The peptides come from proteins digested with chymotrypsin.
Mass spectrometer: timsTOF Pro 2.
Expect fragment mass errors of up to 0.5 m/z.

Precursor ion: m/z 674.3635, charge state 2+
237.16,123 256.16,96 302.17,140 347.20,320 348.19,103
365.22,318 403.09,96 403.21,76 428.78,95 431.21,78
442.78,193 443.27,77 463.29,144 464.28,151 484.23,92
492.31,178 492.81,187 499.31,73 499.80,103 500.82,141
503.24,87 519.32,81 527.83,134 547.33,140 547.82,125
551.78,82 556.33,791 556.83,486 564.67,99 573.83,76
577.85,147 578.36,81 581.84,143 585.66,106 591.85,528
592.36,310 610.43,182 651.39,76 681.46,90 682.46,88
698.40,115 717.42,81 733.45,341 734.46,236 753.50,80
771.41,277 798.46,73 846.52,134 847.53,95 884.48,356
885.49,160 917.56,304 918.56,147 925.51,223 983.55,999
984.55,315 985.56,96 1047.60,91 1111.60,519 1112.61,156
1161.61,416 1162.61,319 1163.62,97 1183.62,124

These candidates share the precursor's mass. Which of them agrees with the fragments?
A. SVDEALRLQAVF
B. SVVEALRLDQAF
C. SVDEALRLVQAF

SVDEALRLVQAF, choice C. Per candidate, the matched b and y ions number 11 for A, 8 for B and 17 for C.

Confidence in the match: near certain, 99%
Explained peaks: 237.16 y2 | 365.22 y3 | 464.28 y4 | 733.45 y6 | 846.52 y7 | 917.56 y8 | 1161.61 y10 | 302.17 b3 | 431.21 b4 | 771.41 b7 | 884.48 b8 | 442.78 b8^2+ | 983.55 b9 | 492.31 b9^2+ | 1111.60 b10 | 556.33 b10^2+ | 591.85 b11^2+ | 347.20 y3-18 | 484.23 b5-18 | 753.50 b7-18 | 403.09 a4 | 885.49 b8 isotope | 918.56 y8 isotope | 984.55 b9 isotope | 1112.61 b10 isotope | 1162.61 y10 isotope